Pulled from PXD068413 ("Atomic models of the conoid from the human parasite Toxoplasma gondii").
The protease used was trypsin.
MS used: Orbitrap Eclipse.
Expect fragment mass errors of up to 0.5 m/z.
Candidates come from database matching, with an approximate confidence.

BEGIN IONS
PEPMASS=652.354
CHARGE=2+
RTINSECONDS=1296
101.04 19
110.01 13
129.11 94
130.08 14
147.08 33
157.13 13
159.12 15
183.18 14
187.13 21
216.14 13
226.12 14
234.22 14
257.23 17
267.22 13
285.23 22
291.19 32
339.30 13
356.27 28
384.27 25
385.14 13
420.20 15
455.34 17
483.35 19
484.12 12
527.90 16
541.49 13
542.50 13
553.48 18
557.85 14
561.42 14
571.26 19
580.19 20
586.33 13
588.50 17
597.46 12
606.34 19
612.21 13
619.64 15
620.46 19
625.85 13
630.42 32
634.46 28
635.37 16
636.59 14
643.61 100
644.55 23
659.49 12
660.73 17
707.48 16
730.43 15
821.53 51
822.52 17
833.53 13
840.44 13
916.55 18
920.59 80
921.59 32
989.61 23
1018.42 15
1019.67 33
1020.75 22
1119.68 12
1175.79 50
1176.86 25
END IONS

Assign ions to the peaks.
a1 101.04, y1-H2O 129.11, y1 147.08, Imm-W 159.12, y2-H2O 216.14, y2 234.22, a3 257.23, b3-H2O 267.22, b3 285.23, y3 291.19, a4 356.27, b4 384.27, y4 420.20, a5 455.34, b5 483.35, b6 597.46, y5 606.34, precursor-H2O 2+ 643.61, y6 707.48, y7 821.53, y7 13C 822.52, y8 920.59, y8 13C 921.59, y9 1019.67, y9 13C 1020.75, y11 1175.79, y11 13C 1176.86

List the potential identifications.
KGVVVNTWEGSK - confident